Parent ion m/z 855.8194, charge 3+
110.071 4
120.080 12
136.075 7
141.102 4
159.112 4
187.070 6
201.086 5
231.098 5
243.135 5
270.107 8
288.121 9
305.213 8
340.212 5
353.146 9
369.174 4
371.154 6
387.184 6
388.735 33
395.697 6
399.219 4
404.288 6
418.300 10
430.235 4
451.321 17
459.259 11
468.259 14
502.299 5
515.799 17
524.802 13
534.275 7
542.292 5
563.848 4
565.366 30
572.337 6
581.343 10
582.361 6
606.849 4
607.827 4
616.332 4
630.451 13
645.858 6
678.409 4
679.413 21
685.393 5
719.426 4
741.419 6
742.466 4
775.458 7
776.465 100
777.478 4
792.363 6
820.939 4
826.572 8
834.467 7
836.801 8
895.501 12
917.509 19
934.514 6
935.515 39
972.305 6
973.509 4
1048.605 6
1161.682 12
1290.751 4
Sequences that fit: {"(+304.21)-IFPGDTILETGEVIPPMK(+304.21)": 0.99}
Mods: a TMTpro tag on the N-terminus and a TMTpro tag on K18 | Molecular formula: C106[13C]14H195N21[15N]4O33S | Precursor error: -2.2 ppm | Bonds covered: 10 of 17 | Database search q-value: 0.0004 | Protein match: NADH dehydrogenase [ubiquinone] 1 beta subcomplex subunit 6 (NDUFB6, O95139) | Location: 104-121 | Neutral mass: 2564.436 Da
Matched peaks:
110.071 4 ?
120.080 12 Imm-F
136.075 7 ?
141.102 4 ?
159.112 4 ?
187.070 6 int GE
201.086 5 ?
231.098 5 int ET
243.135 5 int LE
270.107 8 int PGD
288.121 9 int ETG
305.213 8 tag ion
340.212 5 y(3)++
353.146 9 ?
369.174 4 ?
371.154 6 int PGDT
387.184 6 ?
388.735 33 y(4)++
395.697 6 ?
399.219 4 ?
404.288 6 ?
418.300 10 b(1)
430.235 4 ?
451.321 17 y(1)
459.259 11 ?
468.259 14 ?
502.299 5 ?
515.799 17 ?
524.802 13 ?
534.275 7 ?
542.292 5 ?
563.848 4 ?
565.366 30 b(2)
572.337 6 ?
581.343 10 ?
582.361 6 y(2)
606.849 4 ?
607.827 4 ?
616.332 4 ?
630.451 13 ?
645.858 6 ?
678.409 4 ?
679.413 21 y(3)
685.393 5 ?
719.426 4 ?
741.419 6 ?
742.466 4 ?
775.458 7 ?
776.465 100 y(4)
777.478 4 ?
792.363 6 ?
820.939 4 ?
826.572 8 ?
834.467 7 b(5)
836.801 8 ?
895.501 12 ?
917.509 19 b(6)-H2O
934.514 6 ?
935.515 39 b(6)
972.305 6 ?
973.509 4 ?
1048.605 6 b(7)
1161.682 12 b(8)
1290.751 4 ?

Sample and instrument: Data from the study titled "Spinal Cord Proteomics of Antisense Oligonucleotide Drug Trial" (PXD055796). This sample is of Homo sapiens origin. Sample details: run type: fraction series; material: spinal cord tissue; extract: high-pH reversed-phase peptide fraction; fraction: 05. enzyme=trypsin. For these measurements the instrument was Orbitrap Astral and fragmentation was done by HCD.